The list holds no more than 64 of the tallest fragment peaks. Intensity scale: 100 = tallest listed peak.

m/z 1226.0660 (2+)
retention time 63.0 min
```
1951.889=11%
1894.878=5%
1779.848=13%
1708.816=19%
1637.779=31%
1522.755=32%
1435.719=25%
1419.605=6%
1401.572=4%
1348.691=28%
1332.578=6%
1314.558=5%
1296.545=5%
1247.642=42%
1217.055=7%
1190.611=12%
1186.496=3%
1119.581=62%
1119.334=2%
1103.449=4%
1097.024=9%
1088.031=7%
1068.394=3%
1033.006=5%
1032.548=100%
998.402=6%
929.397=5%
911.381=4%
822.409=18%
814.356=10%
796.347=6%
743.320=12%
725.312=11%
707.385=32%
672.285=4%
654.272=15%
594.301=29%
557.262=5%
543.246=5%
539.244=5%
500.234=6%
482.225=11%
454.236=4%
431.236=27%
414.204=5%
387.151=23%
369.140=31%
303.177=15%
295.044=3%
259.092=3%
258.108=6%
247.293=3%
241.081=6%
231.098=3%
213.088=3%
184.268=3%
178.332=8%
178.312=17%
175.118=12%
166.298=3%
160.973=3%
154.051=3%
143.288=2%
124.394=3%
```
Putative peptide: EEQLGDAADSSTGASPLDLYQQR
Estimated probability: 0.99
Chemical formula: C101H159N29O42
Monoisotopic mass: 2450.1197 Da
Precursor error: -0.9 ppm
Intensity explained: 91%
Backbone bonds with an ion: 20 of 22
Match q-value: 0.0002
From protein: Nrap protein-domain containing protein (FGENESH: predicted gene_2.164, A0A0K3C608)
Protein positions: 950-972
Protein's organism: Rhodotorula toruloides
Residues the ladder does not order: P16-L17
Labelled peaks: 175.118 is y1; 303.177 is y2; 431.236 is y3; 594.301 is y4; 707.385 is y5; 822.409 is y6; 1032.548 is y8; 1119.581 is y9; 1190.611 is y10; 1247.642 is y11; 1348.691 is y12; 1435.719 is y13; 1522.755 is y14; 1637.779 is y15; 1708.816 is y16; 1779.848 is y17; 1894.878 is y18; 1951.889 is y19; 1033.006 is y20^2; 1097.024 is y21^2; 259.092 is b2; 387.151 is b3; 500.234 is b4; 557.262 is b5; 672.285 is b6; 743.320 is b7; 814.356 is b8; 929.397 is b9; 1103.449 is b11; 1419.605 is b15; 414.204 is y3-17; 1088.031 is y21-18^2; 241.081 is b2-18; 369.140 is b3-18; 482.225 is b4-18; 539.244 is b5-18; 654.272 is b6-18; 725.312 is b7-18; 796.347 is b8-18; 911.381 is b9-18; 998.402 is b10-18; 1186.496 is b12-18; 1314.558 is b14-18; 1401.572 is b15-18; 231.098 is a2; 1217.055 is parent-18^2; 258.108 is int(EQ)

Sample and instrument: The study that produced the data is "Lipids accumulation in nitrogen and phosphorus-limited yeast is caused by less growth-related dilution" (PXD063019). Organisms in this study: Yarrowia lipolytica and Rhodotorula toruloides. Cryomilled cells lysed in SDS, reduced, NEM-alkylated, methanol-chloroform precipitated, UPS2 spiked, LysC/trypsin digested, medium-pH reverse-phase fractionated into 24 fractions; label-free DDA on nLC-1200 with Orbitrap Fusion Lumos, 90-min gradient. The sample: strain: IFO0880; material: cells; method: label-free data-dependent acquisition, Orbitrap Fusion Lumos. Proteins were cut into peptides with trypsin. Ion dissociation was performed by HCD.